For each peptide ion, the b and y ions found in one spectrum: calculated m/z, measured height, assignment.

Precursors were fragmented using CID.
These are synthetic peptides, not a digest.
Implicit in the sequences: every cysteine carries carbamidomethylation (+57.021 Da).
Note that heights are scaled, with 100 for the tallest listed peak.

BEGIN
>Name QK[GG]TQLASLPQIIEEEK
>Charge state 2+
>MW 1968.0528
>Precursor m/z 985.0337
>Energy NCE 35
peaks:
276.16,1 [y2];
371.20,3 [b2];
405.20,10 [y3];
472.25,4 [b3];
534.24,41 [y4];
541.30,1 [b9^2];
600.31,2 [b4];
628.84,2 [y11^2];
647.32,49 [y5];
661.88,2 [b11^2];
713.39,5 [b5];
749.41,24 [y13^2];
760.41,24 [y6];
782.94,2 [b13^2];
784.43,9 [b6];
799.94,2 [y14^2];
847.46,2 [b14^2];
871.46,11 [b7];
888.47,7 [y7];
911.98,5 [b15^2];
921.00,11 [y15^2];
985.52,25 [y8];
1081.60,1 [b9];
1098.60,52 [y9];
1185.64,100 [y10];
1209.66,2 [b10];
1256.67,74 [y11];
1322.74,5 [b11];
1369.76,25 [y12];
1435.83,6 [b12];
1497.82,11 [y13];
1564.87,2 [b13];
1598.86,22 [y14];
1693.91,2 [b14]
END

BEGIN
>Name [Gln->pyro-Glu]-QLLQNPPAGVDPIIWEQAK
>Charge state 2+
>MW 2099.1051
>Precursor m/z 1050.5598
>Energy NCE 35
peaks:
338.21,1 [b3];
466.27,2 [b4];
475.25,4 [y4];
580.31,15 [b5];
661.33,18 [y5];
677.36,3 [b6];
712.38,3 [y13^2];
760.91,100 [y14^2];
774.41,10 [y6];
817.93,30 [y15^2];
845.45,10 [b8];
881.96,11 [y16^2];
902.47,4 [b9];
938.50,8 [y17^2];
984.55,18 [y8];
1001.54,13 [b10];
1099.58,32 [y9];
1116.57,3 [b11];
1198.65,4 [y10];
1255.67,23 [y11];
1326.71,3 [y12];
1423.76,6 [y13];
1439.79,5 [b14];
1520.81,23 [y14];
1625.87,2 [b15];
1634.85,2 [y15]
END

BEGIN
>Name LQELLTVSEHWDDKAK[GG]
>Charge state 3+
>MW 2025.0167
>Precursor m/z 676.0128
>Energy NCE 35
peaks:
242.15,15 [b2];
371.19,9 [b3];
460.29,4 [y3];
484.28,6 [b4];
507.24,3 [y7^2];
571.76,2 [y8^2];
575.31,6 [y4];
597.36,6 [b5];
615.28,16 [y9^2];
664.82,36 [y10^2];
690.34,1 [y5];
698.41,2 [b6];
715.34,35 [y11^2];
771.88,40 [y12^2];
783.88,2 [b13^2];
797.48,1 [b7];
828.42,44 [y13^2];
876.42,4 [y6];
883.44,9 [b15^2];
884.51,17 [b8];
892.94,100 [y14^2];
956.97,6 [y15^2];
1013.48,3 [y7];
1229.55,1 [y9]
END

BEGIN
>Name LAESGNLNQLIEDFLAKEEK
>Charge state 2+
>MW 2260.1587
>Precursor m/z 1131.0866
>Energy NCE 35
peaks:
405.20,11 [y3];
458.22,3 [b5];
533.29,22 [y4];
572.27,9 [b6];
604.33,32 [y5];
667.86,5 [y11^2];
685.35,10 [b7];
717.41,15 [y6];
731.89,1 [y12^2];
788.91,1 [y13^2];
799.39,6 [b8];
845.46,6 [y14^2];
864.48,99 [y7];
902.48,14 [y15^2];
927.45,17 [b9];
928.99,4 [b17^2];
930.99,14 [y16^2];
974.50,98 [y17^2];
979.51,56 [y8];
993.51,7 [b18^2];
1039.03,49 [y18^2];
1040.54,37 [b10];
1058.03,15 [b19^2];
1074.54,20 [y19^2];
1108.55,100 [y9];
1153.62,15 [b11];
1221.64,65 [y10];
1282.66,10 [b12];
1334.72,52 [y11];
1397.69,38 [b13];
1462.78,27 [y12];
1544.76,7 [b14];
1576.82,56 [y13];
1657.84,9 [b15];
1689.91,15 [y14];
1728.88,8 [b16];
1803.95,3 [y15];
1856.98,2 [b17];
1860.97,5 [y16];
1948.00,3 [y17];
1986.02,9 [b18]
END

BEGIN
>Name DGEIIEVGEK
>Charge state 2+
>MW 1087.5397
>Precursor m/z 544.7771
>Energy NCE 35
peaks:
173.06,7 [b2];
276.16,4 [y2];
302.10,48 [b3];
333.18,19 [y3];
337.69,3 [y6^2];
394.23,4 [y7^2];
415.18,46 [b4];
432.25,18 [y4];
458.75,6 [y8^2];
487.26,14 [y9^2];
528.27,35 [b5];
561.29,51 [y5];
657.31,10 [b6];
674.37,100 [y6];
756.38,11 [b7];
787.46,47 [y7];
813.40,5 [b8];
916.50,3 [y8];
942.44,7 [b9]
END

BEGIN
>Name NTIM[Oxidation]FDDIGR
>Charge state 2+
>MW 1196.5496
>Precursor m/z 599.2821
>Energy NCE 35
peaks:
175.12,1 [y1];
216.10,12 [b2];
232.14,12 [y2];
329.18,13 [b3];
345.22,14 [y3];
435.19,6 [y7^2];
460.25,11 [y4];
476.22,14 [b4];
491.74,59 [y8^2];
542.26,14 [y9^2];
575.28,19 [y5];
623.29,3 [b5];
722.35,49 [y6];
738.31,4 [b6];
853.34,6 [b7];
869.38,100 [y7];
966.42,6 [b8];
982.47,36 [y8];
1023.45,3 [b9]
END

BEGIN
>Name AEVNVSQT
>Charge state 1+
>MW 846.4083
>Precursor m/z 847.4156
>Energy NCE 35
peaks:
248.12,2 [y2];
300.16,9 [b3];
335.16,3 [y3];
414.20,20 [b4];
434.22,6 [y4];
513.27,100 [b5];
548.27,19 [y5];
600.30,30 [b6];
647.34,21 [y6];
728.36,95 [b7]
END

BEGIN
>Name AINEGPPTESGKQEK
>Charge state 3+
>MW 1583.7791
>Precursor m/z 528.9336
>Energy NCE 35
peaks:
185.13,4 [b2];
299.17,1 [b3];
428.21,3 [b4];
485.24,2 [b5];
550.78,15 [y10^2];
579.29,27 [y11^2];
643.81,10 [y12^2];
700.84,100 [y13^2]
END

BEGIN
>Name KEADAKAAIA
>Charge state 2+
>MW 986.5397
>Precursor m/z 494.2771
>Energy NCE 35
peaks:
203.14,6 [y2];
258.14,4 [b2];
322.17,1 [b6^2];
329.18,8 [b3];
357.69,5 [b7^2];
393.21,20 [b8^2];
430.23,1 [y9^2];
444.21,29 [b4];
449.75,100 [b9^2];
515.25,25 [b5];
544.35,22 [y6];
643.34,19 [b6];
659.37,16 [y7];
714.38,4 [b7];
730.41,28 [y8];
785.42,19 [b8];
859.45,39 [y9];
898.50,2 [b9]
END

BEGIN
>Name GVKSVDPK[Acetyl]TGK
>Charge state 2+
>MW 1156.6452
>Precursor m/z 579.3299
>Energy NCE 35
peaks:
204.13,1 [y2];
285.19,4 [b3];
305.18,4 [y3];
372.22,8 [b4];
471.29,9 [b5];
475.29,1 [y4];
477.77,1 [b9^2];
501.28,59 [y9^2];
506.28,1 [b10^2];
550.82,3 [y10^2];
572.34,100 [y5];
586.32,29 [b6];
687.37,20 [y6];
786.44,21 [y7];
853.48,4 [b8];
873.47,65 [y8];
954.53,3 [b9];
1001.56,4 [y9];
1011.55,2 [b10]
END

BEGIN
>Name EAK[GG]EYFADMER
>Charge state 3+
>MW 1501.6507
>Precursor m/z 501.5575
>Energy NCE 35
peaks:
175.12,4 [y1];
201.09,51 [b2];
218.10,2 [y3^2];
275.62,9 [y4^2];
286.64,1 [b4^2];
304.16,14 [y2];
311.14,38 [y5^2];
368.17,1 [b5^2];
384.67,46 [y6^2];
435.20,30 [y3];
441.70,7 [b6^2];
443.22,2 [b3];
466.20,44 [y7^2];
477.22,8 [b7^2];
530.72,2 [y8^2];
534.74,3 [b8^2];
550.23,100 [y4];
572.27,1 [b4];
600.26,4 [b9^2];
621.27,90 [y5];
651.79,7 [y9^2];
664.78,2 [b10^2];
735.33,2 [b5];
768.33,15 [y6];
882.40,2 [b6]
END

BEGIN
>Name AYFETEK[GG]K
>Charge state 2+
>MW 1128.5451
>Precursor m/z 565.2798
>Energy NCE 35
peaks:
235.11,31 [b2];
382.18,19 [b3];
389.25,59 [y2];
448.23,87 [y6^2];
492.23,3 [b7^2];
511.22,18 [b4];
518.29,22 [y3];
529.76,81 [y7^2];
612.27,6 [b5];
619.34,69 [y4];
741.31,13 [b6];
748.38,56 [y5];
895.45,100 [y6];
983.45,29 [b7];
1058.52,1 [y7]
END